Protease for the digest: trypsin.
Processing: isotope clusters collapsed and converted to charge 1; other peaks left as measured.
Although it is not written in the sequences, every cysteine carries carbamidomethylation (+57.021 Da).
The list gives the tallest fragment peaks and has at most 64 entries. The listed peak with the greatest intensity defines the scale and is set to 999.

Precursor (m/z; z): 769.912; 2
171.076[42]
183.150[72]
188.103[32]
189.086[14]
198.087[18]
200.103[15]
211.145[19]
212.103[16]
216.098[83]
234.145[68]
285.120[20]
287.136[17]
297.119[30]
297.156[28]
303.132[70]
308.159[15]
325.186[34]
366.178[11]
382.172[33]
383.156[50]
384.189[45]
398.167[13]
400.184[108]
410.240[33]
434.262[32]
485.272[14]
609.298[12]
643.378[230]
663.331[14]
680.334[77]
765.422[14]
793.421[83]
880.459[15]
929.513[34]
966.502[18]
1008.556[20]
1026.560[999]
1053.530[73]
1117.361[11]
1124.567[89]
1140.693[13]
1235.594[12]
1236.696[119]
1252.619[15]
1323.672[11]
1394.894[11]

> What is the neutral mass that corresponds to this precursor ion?
1537.809 Da, which is the difference m/z − 1.00728 multiplied by 2.

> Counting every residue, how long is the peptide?
Peptide length = 15 residues.

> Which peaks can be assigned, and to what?
171.076 = b2-18, 183.150 = PL-28 internal, 188.103 = TN-28 internal, 189.086 = b2, 198.087 = TN-18 internal, 200.103 = QA internal, 211.145 = PL internal, 212.103 = NP internal, 216.098 = TN internal, 234.145 = y2, 285.120 = b3-18, 287.136 = GTQ internal, 297.156 = PQA internal, 303.132 = b3, 325.186 = NPL internal, 382.172 = b4-18, 383.156 = b4-17, 384.189 = PGTQ internal, 400.184 = b4, 410.240 = PQAI internal, 609.298 = PGTQPQ internal, 643.378 = y6, 929.513 = y9, 1008.556 = y10-18, 1026.560 = y10, 1236.696 = y12

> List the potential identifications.
* STNPLPGTQPQAISK - 99%

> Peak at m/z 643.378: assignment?
What appears at m/z 643.378 is y6, namely the last 6 residues (PQAISK), charge 1+.

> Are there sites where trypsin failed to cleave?
No.

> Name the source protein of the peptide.
Mitochondrial dicarboxylate carrier (LOC113492156, A0A7E5VAI9, Trichoplusia ni), residues 14 to 28.